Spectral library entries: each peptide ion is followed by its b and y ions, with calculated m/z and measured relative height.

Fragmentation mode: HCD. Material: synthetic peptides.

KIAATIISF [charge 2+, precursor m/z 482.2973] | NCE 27
166.086 56 y1
242.186 1 b2
253.118 100 y2
313.223 2 b3
356.242 2 b7 2+
366.202 5 y3
384.261 4 b4
399.758 7 b8 2+
485.308 9 b5
598.392 58 b6
711.476 59 b7
798.508 21 b8

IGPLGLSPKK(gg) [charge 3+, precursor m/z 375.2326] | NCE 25
171.113 41 b2
243.655 4 y3 2+
261.156 8 y1
268.166 33 b3
287.171 3 y4 2+
343.713 4 y5 2+
381.250 8 b4
389.251 13 y2
428.766 5 y7 2+
438.271 24 b5
477.293 82 y8 2+
486.303 55 y3
505.803 29 y9 2+
551.355 8 b6
573.336 55 y4
638.387 1 b7
686.420 48 y5
743.441 100 y6
856.525 36 y7

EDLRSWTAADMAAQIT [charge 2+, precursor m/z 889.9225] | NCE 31
120.066 11 y1
233.150 23 y2
245.077 3 b2
361.208 9 y3
432.245 3 y4
480.233 4 b8 2+
514.262 10 b4
515.751 9 b9 2+
573.265 100 b10 2+
601.294 10 b5
638.785 45 b11 2+
674.304 39 b12 2+
709.822 13 b13 2+
787.373 13 b6
830.393 10 b15 2+
888.421 17 b7
959.458 19 b8
1030.495 28 b9
1145.522 95 b10
1276.563 33 b11
1347.600 31 b12
1418.637 47 b13
1546.695 29 b14

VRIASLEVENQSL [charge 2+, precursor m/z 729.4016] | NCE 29
132.102 15 y1
219.134 42 y2
256.177 7 b2
347.193 13 y3
369.261 5 b3
385.232 9 b7 2+
434.766 12 b8 2+
440.298 22 b4
461.235 9 y4
499.287 11 b9 2+
527.330 11 b5
556.309 15 b10 2+
590.278 4 y5
620.338 47 b11 2+
640.414 32 b6
663.854 21 b12 2+
689.346 5 y6
769.457 100 b7
818.389 1 y7
868.525 91 b8
997.568 93 b9
1111.611 45 b10
1239.669 32 b11
1326.701 3 b12

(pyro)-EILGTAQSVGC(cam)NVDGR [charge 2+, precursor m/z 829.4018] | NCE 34
175.119 27 y1
225.123 8 b2
232.140 55 y2
338.207 28 b3
347.167 16 y3
395.229 13 b4
446.236 8 y4
496.277 19 b5
560.279 15 y5
567.314 6 b6
720.309 10 y6
777.331 100 y7
876.399 36 y8
963.431 69 y9
1091.490 34 y10
1162.527 30 y11
1320.596 5 y13

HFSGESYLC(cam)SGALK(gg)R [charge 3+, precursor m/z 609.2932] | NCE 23
175.119 11 y1
285.135 10 b2
329.703 5 y5 2+
373.219 22 y6 2+
404.667 14 b7 2+
417.257 16 y2
453.235 52 y7 2+
461.209 37 b8 2+
509.777 21 y8 2+
530.341 22 y3
541.224 12 b9 2+
558.231 7 b5
584.740 4 b10 2+
591.308 6 y9 2+
601.378 20 y4
613.251 2 b11 2+
645.263 27 b6
648.769 7 b12 2+
658.399 67 y5
745.432 100 y6
771.372 13 y13 2+
808.326 96 b7
826.380 5 b14 2+
844.907 9 y14 2+
905.462 89 y7
921.410 74 b8
1018.546 10 y8
1081.441 11 b9
1168.473 3 b10
1296.531 4 b12

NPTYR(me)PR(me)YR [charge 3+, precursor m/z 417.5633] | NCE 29
175.119 13 y1
212.103 10 b2
303.180 55 y4 2+
469.770 35 y6 2+
520.293 68 y7 2+
568.820 100 y8 2+
605.352 3 y4